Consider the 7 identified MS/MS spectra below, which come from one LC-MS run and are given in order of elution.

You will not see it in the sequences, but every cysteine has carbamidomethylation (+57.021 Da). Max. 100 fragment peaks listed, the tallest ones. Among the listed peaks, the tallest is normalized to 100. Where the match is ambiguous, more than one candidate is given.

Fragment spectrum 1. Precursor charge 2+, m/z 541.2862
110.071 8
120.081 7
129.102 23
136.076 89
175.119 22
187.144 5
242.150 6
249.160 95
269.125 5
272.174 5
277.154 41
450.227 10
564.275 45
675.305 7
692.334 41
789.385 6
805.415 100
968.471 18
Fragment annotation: y1 = 175.119; y4 = 450.227; y5 = 564.275; y6 = 692.334; y7 = 805.415; y8 = 968.471; b2 = 277.154; y6-NH3 = 675.305; b7-NH3 = 789.385; a2 = 249.160; int. LQ = 242.150; imm(Y) = 136.076
Candidate: LYLQNSSTR 0.99
Precursor mass error: +1.4 ppm
Share of listed intensity explained: 90%
Cleavages seen: 6 of 8
Order not shown by the fragments: S6-T8

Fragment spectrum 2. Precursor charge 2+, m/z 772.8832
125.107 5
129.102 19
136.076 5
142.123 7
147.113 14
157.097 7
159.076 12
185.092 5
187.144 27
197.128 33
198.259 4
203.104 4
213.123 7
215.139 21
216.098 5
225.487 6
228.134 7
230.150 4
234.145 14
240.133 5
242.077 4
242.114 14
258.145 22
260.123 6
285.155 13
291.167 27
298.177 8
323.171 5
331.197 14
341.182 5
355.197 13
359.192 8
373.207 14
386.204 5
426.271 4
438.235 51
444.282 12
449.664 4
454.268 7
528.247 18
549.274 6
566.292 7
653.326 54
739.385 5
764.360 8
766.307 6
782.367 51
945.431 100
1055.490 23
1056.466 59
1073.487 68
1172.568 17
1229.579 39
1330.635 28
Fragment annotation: y1 = 147.113; y2 = 234.145; y3 = 291.167; y4 = 438.235; y5 = 566.292; y6 = 653.326; y7 = 782.367; y8 = 945.431; y9 = 1073.487; y10 = 1172.568; y11 = 1229.579; y12 = 1330.635; b2 = 215.139; b4 = 373.207; y1-H2O = 129.102; y5-NH3 = 549.274; y9-H2O = 1055.490; y9-NH3 = 1056.466; y9-H2O^2 = 528.247; b2-H2O = 197.128; b3-H2O = 298.177; b4-H2O = 355.197; b5-H2O = 454.268; a2 = 187.144; p-NH3^2 = 764.360; int. GV = 157.097; int. TG = 159.076; int. TT-H2O = 185.092; int. TT = 203.104; int. SQ = 216.098; int. VQ = 228.134; int. TGV-H2O = 240.133; int. TTG-H2O = 242.114; int. TGV = 258.145; int. TTG = 260.123; int. GVQ = 285.155; int. TTGV = 359.192; int. TGVQ = 386.204; imm(Y) = 136.076
Candidate: LTTGVQYESQFGSK 0.99
Precursor mass error: +0.0 ppm
Share of listed intensity explained: 90%
Cleavages seen: 12 of 13
Order not shown by the fragments: L1-T2

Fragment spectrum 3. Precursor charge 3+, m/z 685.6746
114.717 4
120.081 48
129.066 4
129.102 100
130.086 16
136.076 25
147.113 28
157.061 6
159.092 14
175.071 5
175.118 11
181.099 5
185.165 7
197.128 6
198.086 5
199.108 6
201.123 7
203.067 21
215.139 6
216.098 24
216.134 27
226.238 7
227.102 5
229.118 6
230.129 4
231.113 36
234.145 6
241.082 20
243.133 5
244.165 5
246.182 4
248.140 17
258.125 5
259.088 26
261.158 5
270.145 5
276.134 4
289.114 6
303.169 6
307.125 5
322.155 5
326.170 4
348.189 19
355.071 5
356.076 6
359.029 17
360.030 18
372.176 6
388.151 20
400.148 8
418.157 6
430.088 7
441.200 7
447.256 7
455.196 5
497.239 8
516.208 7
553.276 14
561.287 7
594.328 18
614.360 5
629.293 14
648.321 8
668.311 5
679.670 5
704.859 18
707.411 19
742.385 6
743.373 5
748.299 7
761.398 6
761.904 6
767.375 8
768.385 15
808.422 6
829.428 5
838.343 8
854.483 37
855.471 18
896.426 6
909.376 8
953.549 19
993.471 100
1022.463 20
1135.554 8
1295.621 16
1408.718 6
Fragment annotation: y1 = 147.113; y2 = 246.182; y3^2 = 197.128; y4 = 553.276; y5 = 668.311; y6 = 767.375; y7 = 896.426; y8 = 993.471; y8^2 = 497.239; y9^2 = 561.287; y11 = 1295.621; y11^2 = 648.321; y12 = 1408.718; y12^2 = 704.859; y13^2 = 761.398; b2 = 276.134; y1-H2O = 129.102; y1-NH3 = 130.086; b2-H2O = 258.125; b3-NH3 = 388.151; b4-H2O = 516.208; b5-H2O = 629.293; b6-H2O = 742.385; a2 = 248.140; p-H2O^3 = 679.670; int. SSK = 303.169; int. PEV = 326.170; int. EEI = 372.176; int. PEVD = 441.200; int. PEVDCF = 748.299; imm(F) = 120.081; y13^2 13C = 761.904
Candidate: QFEEILSSKPEVDCFVK 0.99
Precursor mass error: -0.5 ppm
Share of listed intensity explained: 46%
Cleavages seen: 13 of 16
Order not shown by the fragments: Q1-F2

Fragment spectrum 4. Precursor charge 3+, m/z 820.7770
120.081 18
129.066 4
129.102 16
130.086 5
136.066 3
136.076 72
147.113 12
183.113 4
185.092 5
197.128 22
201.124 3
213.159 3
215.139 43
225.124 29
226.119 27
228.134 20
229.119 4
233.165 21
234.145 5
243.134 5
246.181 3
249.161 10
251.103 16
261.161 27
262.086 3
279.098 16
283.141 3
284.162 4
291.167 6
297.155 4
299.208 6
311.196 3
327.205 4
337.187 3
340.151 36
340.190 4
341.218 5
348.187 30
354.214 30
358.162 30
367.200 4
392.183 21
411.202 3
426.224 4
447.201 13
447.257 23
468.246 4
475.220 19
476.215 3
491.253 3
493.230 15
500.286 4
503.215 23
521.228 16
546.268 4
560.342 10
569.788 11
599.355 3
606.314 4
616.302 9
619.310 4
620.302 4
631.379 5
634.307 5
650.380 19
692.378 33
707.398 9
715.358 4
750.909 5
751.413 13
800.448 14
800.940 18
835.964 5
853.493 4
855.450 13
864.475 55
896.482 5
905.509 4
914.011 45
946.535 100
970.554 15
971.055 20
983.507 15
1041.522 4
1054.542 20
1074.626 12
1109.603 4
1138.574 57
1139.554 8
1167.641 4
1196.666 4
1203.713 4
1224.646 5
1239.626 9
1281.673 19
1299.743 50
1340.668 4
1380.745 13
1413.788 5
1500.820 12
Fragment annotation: y1 = 147.113; y2 = 234.145; y3 = 291.167; y4 = 348.187; y5 = 447.257; y6 = 560.342; y7 = 631.379; y10 = 946.535; y11 = 1074.626; y13 = 1299.743; y13^2 = 650.380; y14 = 1413.788; y14^2 = 707.398; y15 = 1500.820; y15^2 = 750.909; y16^2 = 800.448; y17^2 = 835.964; y18^2 = 864.475; y19^2 = 914.011; y20^2 = 970.554; y22^2 = 1109.603; b2 = 243.134; b3 = 358.162; b4 = 521.228; b5 = 634.307; y1-H2O = 129.102; y1-NH3 = 130.086; b2-H2O = 225.124; b3-H2O = 340.151; b4-H2O = 503.215; b5-H2O = 616.302; a2 = 215.139; a4 = 493.230; a5 = 606.314; int. GA = 129.066; int. LD-CO = 201.124; int. LV = 213.159; int. PQ = 226.119; int. VGA = 228.134; int. LD = 229.119; int. DY-CO = 251.103; int. DY = 279.098; int. VGAV = 327.205; int. LVGA = 341.218; int. PQK = 354.214; int. LDY = 392.183; int. DYLV = 491.253; int. PFAAI = 500.286; int. PFAAIV = 599.355; imm(F) = 120.081; imm(Y) = 136.076; y20^2 13C = 971.055
Candidate: ELDYLVGAVSNPQKPFAAIVGGSK 0.99
Precursor mass error: +1.3 ppm
Share of listed intensity explained: 68%
Cleavages seen: 19 of 23
Order not shown by the fragments: E1-L2, P12-Q13, P15-A17

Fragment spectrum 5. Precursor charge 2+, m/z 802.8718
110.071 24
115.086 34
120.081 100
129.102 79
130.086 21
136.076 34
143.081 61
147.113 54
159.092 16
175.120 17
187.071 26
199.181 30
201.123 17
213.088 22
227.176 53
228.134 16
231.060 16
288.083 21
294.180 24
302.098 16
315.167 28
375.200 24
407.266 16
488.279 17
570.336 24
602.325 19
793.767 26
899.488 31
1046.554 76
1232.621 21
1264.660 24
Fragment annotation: y1 = 147.113; y2 = 294.180; y3 = 407.266; y7 = 899.488; y8 = 1046.554; y10 = 1232.621; b2 = 143.081; y1-H2O = 129.102; y1-NH3 = 130.086; a2 = 115.086; int. AD = 187.071; int. DD = 231.060; int. DDG = 288.083; int. ADD = 302.098; imm(F) = 120.081; imm(Y) = 136.076
Candidate: AADDGEFSELYLFK 0.90
Precursor mass error: -7.2 ppm
Share of listed intensity explained: 64%
Cleavages seen: 7 of 13
Order not shown by the fragments: G5-E6, S8-Y11

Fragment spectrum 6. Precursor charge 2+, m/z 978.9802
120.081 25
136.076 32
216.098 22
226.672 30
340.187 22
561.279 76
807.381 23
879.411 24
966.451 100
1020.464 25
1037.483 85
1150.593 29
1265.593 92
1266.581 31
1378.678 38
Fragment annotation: y5 = 561.279; y8 = 879.411; y9 = 966.451; y10 = 1037.483; y12 = 1265.593; y13 = 1378.678; b7 = 807.381; y10-NH3 = 1020.464; int. TN = 216.098; imm(F) = 120.081; imm(Y) = 136.076
Candidate: SYTNLLDLASGNFPTMGR 0.90
Precursor mass error: +2.4 ppm
Share of listed intensity explained: 83%
Cleavages seen: 7 of 17
Order not shown by the fragments: S1-L5, G11-F13, P14-R18

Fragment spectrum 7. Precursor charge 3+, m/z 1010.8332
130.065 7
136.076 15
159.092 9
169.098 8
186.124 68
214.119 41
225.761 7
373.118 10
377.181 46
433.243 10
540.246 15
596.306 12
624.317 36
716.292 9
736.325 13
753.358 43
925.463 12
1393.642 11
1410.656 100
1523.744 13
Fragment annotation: y4 = 433.243; y5 = 596.306; y8 = 925.463; y12 = 1410.656; y13 = 1523.744; b2 = 214.119; b3 = 377.181; b4 = 540.246; b6 = 753.358; y12-NH3 = 1393.642; b6-NH3 = 736.325; a2 = 186.124; int. PA = 169.098; int. PDC = 373.118; int. PDCITE = 716.292; imm(Y) = 136.076; imm(W) = 159.092
Candidate: NVYYNVPAWSVTILPDCITEVYNTAK 0.90
Precursor mass error: -2.2 ppm
Share of listed intensity explained: 90%
Cleavages seen: 9 of 25
Order not shown by the fragments: N1-V2, N5-V6, P7-I13, P15-I18, T19-V21, N23-K26

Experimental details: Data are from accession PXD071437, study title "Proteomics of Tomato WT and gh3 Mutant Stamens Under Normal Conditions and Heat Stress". This sample is of Solanum lycopersicum origin. Stamens ground, lysed in SDT buffer, FASP tryptic digestion, nano-UPLC coupled to Q Exactive Plus orbitrap mass spectrometer. Sample details: strain: Micro-Tom; material: stamens from 10 mm floral buds. The protease used was trypsin.